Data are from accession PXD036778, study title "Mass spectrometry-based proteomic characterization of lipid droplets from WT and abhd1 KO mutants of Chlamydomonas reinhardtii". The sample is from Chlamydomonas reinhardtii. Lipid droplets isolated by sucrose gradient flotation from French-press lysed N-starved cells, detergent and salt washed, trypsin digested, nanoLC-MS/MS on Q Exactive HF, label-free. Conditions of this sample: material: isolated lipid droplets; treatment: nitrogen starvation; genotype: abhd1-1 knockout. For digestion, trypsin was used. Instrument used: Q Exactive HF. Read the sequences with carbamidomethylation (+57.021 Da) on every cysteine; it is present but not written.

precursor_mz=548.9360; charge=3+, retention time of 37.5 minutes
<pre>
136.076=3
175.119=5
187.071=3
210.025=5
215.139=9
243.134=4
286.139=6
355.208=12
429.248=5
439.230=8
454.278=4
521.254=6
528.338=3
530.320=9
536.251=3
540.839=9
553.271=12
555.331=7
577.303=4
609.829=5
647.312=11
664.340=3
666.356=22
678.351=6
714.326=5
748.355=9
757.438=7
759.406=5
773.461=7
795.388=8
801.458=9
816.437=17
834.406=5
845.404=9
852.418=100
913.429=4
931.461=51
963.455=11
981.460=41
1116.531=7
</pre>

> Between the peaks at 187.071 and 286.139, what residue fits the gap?
For a gap of 99.068, the match is valine (V), with residue mass 99.068.

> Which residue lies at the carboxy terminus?
K (lysine).

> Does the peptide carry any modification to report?
Yes (deamidation on N9).

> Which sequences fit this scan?
ADVAATGQN(+0.98)GGFTVHAK [0.99]

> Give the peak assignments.
mz,ion
187.07,b2
286.14,b3
355.21,y3
454.28,y4
521.25,y10-H2O^2
555.33,y5
714.33,b15^2
759.41,y7
816.44,y8
931.46,y9
1116.53,y11

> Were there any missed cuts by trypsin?
Missed cleavages: none.